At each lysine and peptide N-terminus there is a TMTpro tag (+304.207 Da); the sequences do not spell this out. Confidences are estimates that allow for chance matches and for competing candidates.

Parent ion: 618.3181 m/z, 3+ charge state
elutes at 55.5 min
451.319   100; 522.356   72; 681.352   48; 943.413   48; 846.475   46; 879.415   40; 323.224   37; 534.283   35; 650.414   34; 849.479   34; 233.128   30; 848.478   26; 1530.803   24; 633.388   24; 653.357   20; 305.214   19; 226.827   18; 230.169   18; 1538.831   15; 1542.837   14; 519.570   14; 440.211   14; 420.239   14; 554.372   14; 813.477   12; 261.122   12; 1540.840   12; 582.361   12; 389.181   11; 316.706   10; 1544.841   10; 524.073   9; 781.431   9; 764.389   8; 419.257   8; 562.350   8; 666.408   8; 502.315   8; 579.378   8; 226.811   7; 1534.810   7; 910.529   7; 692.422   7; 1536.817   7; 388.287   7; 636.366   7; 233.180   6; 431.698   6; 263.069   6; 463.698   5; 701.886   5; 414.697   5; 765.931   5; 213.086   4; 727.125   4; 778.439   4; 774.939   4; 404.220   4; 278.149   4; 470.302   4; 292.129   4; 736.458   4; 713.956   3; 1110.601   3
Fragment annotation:
213.086	internal-DP
233.128	internal-PY-28
261.122	internal-PY
263.069	internal-M(ox)D
292.129	internal-YQ
305.214	tag ion
389.181	internal-PYQ
420.239	b1
451.319	y1
522.356	y2
534.283	b2
633.388	y3-17
650.414	y3
653.357	a3
681.352	b3
764.389	b4-64
813.477	y4
879.415	b5-64
910.529	y5
943.413	b5
Top hit: DNFM(ox)DPYQAK
P(correct): 0.99
Modifications: oxidation on M4
Molecular formula: C70[13C]14H127N15[15N]4O25S
Explained intensity: 53%
Cleavages seen: 8 of 9
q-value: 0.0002
Measured neutral mass: 1851.932 Da

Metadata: Species: Bdellovibrio bacteriovorus HD100. The sample: strain: HD100 and K-12 MG1655; material: cell pellet; genotype: wild type; medium: Ca/HEPES buffer. Proteins were digested with trypsin. Spectra from Orbitrap Fusion Lumos.